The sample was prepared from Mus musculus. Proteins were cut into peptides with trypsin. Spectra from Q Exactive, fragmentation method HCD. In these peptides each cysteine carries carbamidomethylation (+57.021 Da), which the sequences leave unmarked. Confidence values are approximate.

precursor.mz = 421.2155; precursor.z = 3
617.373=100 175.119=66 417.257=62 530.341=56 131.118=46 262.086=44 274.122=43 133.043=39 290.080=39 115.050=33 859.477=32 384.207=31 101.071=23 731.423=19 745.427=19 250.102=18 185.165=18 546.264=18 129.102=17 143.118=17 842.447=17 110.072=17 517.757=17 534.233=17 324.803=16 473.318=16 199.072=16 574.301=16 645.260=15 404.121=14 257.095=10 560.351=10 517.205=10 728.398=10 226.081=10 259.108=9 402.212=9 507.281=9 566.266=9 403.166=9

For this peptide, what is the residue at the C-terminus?
Arginine, i.e. R.

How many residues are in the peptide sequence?
9 residues long.

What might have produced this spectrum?
ICENQSLK[+114.0429]R
Chance of being right: 99%

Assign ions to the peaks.
617.373 -> y4, 175.119 -> y1, 417.257 -> y2, 530.341 -> y3, 262.086 -> CE-28 internal, 274.122 -> b2, 133.043 -> imm C(cam), 290.080 -> CE internal, 859.477 -> y6, 101.071 -> imm Q, 745.427 -> y5, 842.447 -> y6-17, 645.260 -> b5, 404.121 -> CEN internal, 517.205 -> b4, 728.398 -> y5-17, 566.266 -> y8-17(2+), 403.166 -> b3

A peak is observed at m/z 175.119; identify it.
The peak at m/z 175.119 is y1: the last residue (R), charge 1+.

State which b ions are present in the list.
b2, b3, b4 and b5.

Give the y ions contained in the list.
y1, y2, y3, y4, y5 and y6.